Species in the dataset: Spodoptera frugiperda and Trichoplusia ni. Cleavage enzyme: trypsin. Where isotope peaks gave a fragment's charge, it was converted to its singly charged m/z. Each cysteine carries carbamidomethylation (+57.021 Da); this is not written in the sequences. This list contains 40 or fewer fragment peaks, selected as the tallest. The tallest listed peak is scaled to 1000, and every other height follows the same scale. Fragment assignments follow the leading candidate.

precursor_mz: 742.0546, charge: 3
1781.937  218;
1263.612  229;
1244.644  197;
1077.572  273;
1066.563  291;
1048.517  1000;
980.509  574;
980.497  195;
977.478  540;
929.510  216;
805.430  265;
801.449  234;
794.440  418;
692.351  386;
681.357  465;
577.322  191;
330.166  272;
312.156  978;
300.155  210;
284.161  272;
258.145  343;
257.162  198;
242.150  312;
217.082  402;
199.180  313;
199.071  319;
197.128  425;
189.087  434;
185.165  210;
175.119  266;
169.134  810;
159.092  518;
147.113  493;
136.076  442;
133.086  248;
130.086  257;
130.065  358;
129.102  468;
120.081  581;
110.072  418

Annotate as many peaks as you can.
immonium H = 110.072; y1-H2O = 129.102; y1-NH3 = 130.086; y1 = 147.113; immonium W = 159.092; internal-PV-CO = 169.134; b2 = 189.087; internal-PV = 197.128; b3-H2O = 284.161; y5 = 577.322; b6 = 681.357; y6 = 692.351; b7 = 794.440; y7 = 805.430; y9 = 977.478; y10 = 1048.517; b9 = 1077.572; y12 = 1244.644

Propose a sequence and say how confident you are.
TSILHELWPVAGDIDETSIK [0.99]